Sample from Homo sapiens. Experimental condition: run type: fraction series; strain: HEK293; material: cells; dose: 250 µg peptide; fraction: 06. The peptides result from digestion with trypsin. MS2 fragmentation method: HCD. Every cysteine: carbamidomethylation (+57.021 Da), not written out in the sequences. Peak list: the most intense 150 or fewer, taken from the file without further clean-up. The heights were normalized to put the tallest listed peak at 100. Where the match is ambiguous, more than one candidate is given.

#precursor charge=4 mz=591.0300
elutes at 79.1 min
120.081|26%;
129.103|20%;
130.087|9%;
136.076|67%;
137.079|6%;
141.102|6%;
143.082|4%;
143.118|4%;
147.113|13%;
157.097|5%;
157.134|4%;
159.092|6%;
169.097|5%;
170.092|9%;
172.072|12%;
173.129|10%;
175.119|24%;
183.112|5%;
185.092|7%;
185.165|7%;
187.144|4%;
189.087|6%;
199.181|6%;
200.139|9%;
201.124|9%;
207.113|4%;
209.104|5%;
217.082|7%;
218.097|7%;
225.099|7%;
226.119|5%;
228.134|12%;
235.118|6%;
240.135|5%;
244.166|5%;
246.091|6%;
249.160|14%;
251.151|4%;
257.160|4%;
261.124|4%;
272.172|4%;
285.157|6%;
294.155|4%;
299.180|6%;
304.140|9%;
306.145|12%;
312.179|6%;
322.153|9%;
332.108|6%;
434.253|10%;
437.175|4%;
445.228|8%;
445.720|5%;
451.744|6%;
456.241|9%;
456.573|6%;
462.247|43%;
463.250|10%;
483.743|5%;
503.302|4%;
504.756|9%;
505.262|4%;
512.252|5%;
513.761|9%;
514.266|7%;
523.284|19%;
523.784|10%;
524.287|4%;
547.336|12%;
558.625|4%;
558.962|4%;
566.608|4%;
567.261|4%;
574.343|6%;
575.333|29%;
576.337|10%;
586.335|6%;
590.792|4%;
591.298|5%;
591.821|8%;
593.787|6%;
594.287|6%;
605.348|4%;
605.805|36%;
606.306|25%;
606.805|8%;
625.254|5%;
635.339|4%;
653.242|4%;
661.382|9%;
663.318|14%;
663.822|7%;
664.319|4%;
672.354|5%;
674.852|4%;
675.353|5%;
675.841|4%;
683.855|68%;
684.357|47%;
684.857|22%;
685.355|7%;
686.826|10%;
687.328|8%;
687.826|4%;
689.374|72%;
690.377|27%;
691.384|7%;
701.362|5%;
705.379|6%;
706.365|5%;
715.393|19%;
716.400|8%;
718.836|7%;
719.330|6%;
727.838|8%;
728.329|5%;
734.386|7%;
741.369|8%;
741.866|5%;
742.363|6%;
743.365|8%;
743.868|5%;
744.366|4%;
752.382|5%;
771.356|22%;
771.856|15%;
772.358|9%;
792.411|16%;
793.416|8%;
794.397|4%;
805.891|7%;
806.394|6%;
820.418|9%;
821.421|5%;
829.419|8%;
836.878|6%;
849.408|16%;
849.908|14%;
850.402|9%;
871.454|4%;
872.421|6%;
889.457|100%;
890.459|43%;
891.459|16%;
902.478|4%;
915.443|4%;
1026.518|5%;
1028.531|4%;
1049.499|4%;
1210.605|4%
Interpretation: RAAYLNMSEDPSHPSMALNTR 0.99
PTMs: none
Chemical formula: C98H157N31O33S2
Monoisotopic mass: 2360.1001 Da
Share of listed intensity explained: 55%
Protein: Chromodomain-helicase-DNA-binding protein 4 (CHD4, Q14839)
Protein positions: 1801-1821
Measured neutral mass: 2360.091 Da
Order taken from the database: R1-A3, P11-S12, M16-A17, L18-T20
Marked peaks:
  136.076 immonium Y
  137.079 immonium Y M+1
  143.082 AA internal
  157.097 PS-CO internal
  175.119 y1
  185.092 PS internal
  189.087 SE-CO internal
  200.139 LN-CO internal
  217.082 SE internal
  218.097 NM-CO internal
  225.099 SH internal
  228.134 LN internal
  235.118 HP internal
  246.091 NM internal
  299.180 b3
  304.140 PSH-H2O internal
  306.145 AAY internal
  322.153 PSH internal
  332.108 SED internal
  434.253 a4
  445.228 y8²⁺
  445.720 b8-NH3²⁺
  462.247 b4
  463.250 b4 M+1
  503.302 y4
  504.756 y9-H2O²⁺
  505.262 y9-H2O²⁺ M+1
  513.761 y9²⁺
  514.266 y9²⁺ M+1
  547.336 a5
  567.261 b10-H2O²⁺
  575.333 b5
  576.337 b5 M+1
  605.805 y11²⁺
  606.306 y11²⁺ M+1
  606.805 y11²⁺ M+2
  661.382 a6
  663.318 y12²⁺
  663.822 y12²⁺ M+1
  664.319 y12²⁺ M+2
  672.354 b6-NH3
  689.374 b6
  690.377 b6 M+1
  691.384 b6 M+2
  705.379 y6
  718.836 y13-H2O²⁺
  727.838 y13²⁺
  728.329 b13-NH3²⁺
  771.356 y14²⁺
  771.856 y14²⁺ M+1
  772.358 y14²⁺ M+2
  792.411 y7
  793.416 y7 M+1
  820.418 b7
  821.421 b7 M+1
  836.878 y15²⁺
  871.454 y8-H2O
  872.421 y8-NH3
  889.457 y8
  890.459 y8 M+1
  891.459 y8 M+2
  1026.518 y9
  1210.605 y11
Likely also present: GNLLWYGHQDSPQVR (3+, m/z 590.63): b2 172.072, b3 285.157, y5 586.335, y6 701.362, y7 829.419